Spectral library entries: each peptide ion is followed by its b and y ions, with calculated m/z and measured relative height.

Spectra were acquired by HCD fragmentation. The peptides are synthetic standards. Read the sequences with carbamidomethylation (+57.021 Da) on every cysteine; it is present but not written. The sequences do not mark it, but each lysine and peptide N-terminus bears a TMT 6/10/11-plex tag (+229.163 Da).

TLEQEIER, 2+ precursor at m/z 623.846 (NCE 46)
(175.12 : 100) [y_1];
(304.16 : 10) [y_2];
(331.22 : 34) [b_1];
(417.25 : 17) [y_3];
(444.30 : 29) [b_2];
(546.29 : 4) [y_4];
(573.34 : 57) [b_3];
(674.35 : 10) [y_5];
(701.40 : 38) [b_4];
(803.39 : 4) [y_6];
(830.45 : 26) [b_5];
(916.47 : 7) [y_7];
(943.53 : 2) [b_6]

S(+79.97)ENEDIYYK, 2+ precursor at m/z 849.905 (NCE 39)
(376.28 : 100) [y_1];
(397.17 : 15) [b_1];
(539.34 : 77) [y_2];
(640.25 : 4) [b_3];
(702.40 : 69) [y_3];
(769.30 : 6) [b_4];
(815.49 : 44) [y_4];
(884.32 : 11) [b_5];
(930.51 : 13) [y_5];
(997.41 : 3) [b_6];
(1059.56 : 5) [y_6];
(1160.47 : 2) [b_7];
(1173.60 : 5) [y_7]

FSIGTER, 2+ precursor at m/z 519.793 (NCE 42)
(175.12 : 100) [y_1];
(304.16 : 6) [y_2];
(377.24 : 30) [b_1];
(405.21 : 3) [y_3];
(462.23 : 12) [y_4];
(464.27 : 60) [b_2];
(575.31 : 9) [y_5];
(577.35 : 21) [b_3];
(634.38 : 40) [b_4];
(662.35 : 24) [y_6];
(735.42 : 15) [b_5];
(864.47 : 12) [b_6]

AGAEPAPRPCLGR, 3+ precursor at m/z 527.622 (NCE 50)
(175.12 : 55) [y_1];
(232.14 : 11) [y_2];
(301.21 : 23) [b_1];
(301.66 : 4) [y_5(2+)];
(345.22 : 8) [y_3];
(358.23 : 63) [b_2];
(429.27 : 97) [b_3];
(463.75 : 2) [y_8(2+)];
(505.26 : 10) [y_4];
(512.28 : 10) [y_9(2+)];
(558.31 : 100) [b_4];
(602.31 : 59) [y_5];
(655.36 : 11) [b_5];
(726.40 : 7) [b_6]

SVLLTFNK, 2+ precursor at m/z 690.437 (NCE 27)
(317.20 : 37) [b_1];
(376.28 : 29) [y_1];
(416.27 : 74) [b_2];
(490.32 : 41) [y_2];
(529.35 : 78) [b_3];
(637.39 : 47) [y_3];
(642.44 : 100) [b_4];
(738.43 : 97) [y_4];
(743.49 : 42) [b_5];
(851.52 : 56) [y_5];
(890.55 : 17) [b_6];
(964.60 : 41) [y_6];
(1004.60 : 14) [b_7];
(1063.67 : 20) [y_7]

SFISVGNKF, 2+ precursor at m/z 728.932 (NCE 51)
(166.09 : 1) [y_1];
(317.20 : 100) [b_1];
(464.27 : 66) [b_2];
(523.34 : 5) [y_2];
(577.35 : 23) [b_3];
(637.39 : 4) [y_3];
(664.39 : 14) [b_4];
(694.41 : 3) [y_4];
(793.48 : 1) [y_5];
(820.48 : 1) [b_6];
(880.51 : 1) [y_6]

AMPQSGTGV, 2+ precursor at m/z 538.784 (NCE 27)
(118.09 : 12) [y_1];
(175.11 : 44) [y_2];
(276.16 : 19) [y_3];
(432.25 : 56) [b_2];
(529.30 : 19) [b_3];
(657.36 : 100) [b_4];
(744.39 : 44) [b_5];
(801.41 : 50) [b_6];
(902.46 : 44) [b_7];
(959.48 : 19) [b_8]

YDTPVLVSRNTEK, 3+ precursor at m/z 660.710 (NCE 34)
(376.28 : 36) [y_1];
(393.23 : 18) [b_1];
(505.32 : 18) [y_2];
(508.26 : 91) [b_2];
(606.37 : 18) [y_3];
(609.31 : 36) [b_3];
(630.86 : 9) [b_9(2+)];
(686.41 : 45) [y_10(2+)];
(720.41 : 27) [y_4];
(736.94 : 100) [y_11(2+)];
(794.45 : 36) [y_12(2+)];
(802.93 : 18) [b_12(2+)];
(805.43 : 55) [b_5];
(918.51 : 27) [b_6]

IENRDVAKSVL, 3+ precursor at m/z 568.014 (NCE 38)
(132.10 : 9) [y_1];
(231.17 : 12) [y_2];
(343.25 : 40) [b_1];
(371.72 : 25) [b_4(2+)];
(429.24 : 92) [b_5(2+)];
(472.30 : 77) [b_2];
(478.77 : 8) [b_6(2+)];
(514.29 : 7) [b_7(2+)];
(558.85 : 6) [y_8(2+)];
(586.34 : 16) [b_3];
(615.87 : 100) [y_9(2+)];
(675.46 : 20) [y_4];
(680.39 : 26) [y_10(2+)];
(692.92 : 8) [b_8(2+)];
(736.44 : 5) [b_9(2+)];
(742.44 : 2) [b_4];
(746.50 : 28) [y_5];
(845.57 : 21) [y_6];
(857.47 : 4) [b_5];
(960.59 : 14) [y_7];
(1027.57 : 5) [b_7]

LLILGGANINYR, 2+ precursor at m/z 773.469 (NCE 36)
(175.12 : 26) [y_1];
(338.18 : 7) [y_2];
(343.25 : 97) [b_1];
(452.23 : 6) [y_3];
(456.34 : 100) [b_2];
(565.31 : 6) [y_4];
(569.42 : 73) [b_3];
(679.35 : 4) [y_5];
(682.51 : 35) [b_4];
(739.53 : 12) [b_5];
(750.39 : 3) [y_6];
(796.55 : 17) [b_6];
(807.41 : 12) [y_7];
(864.43 : 66) [y_8];
(867.59 : 17) [b_7];
(977.52 : 78) [y_9];
(981.63 : 32) [b_8];
(1090.60 : 60) [y_10];
(1094.71 : 7) [b_9];
(1203.68 : 68) [y_11];
(1208.76 : 8) [b_10];
(1371.82 : 8) [b_11]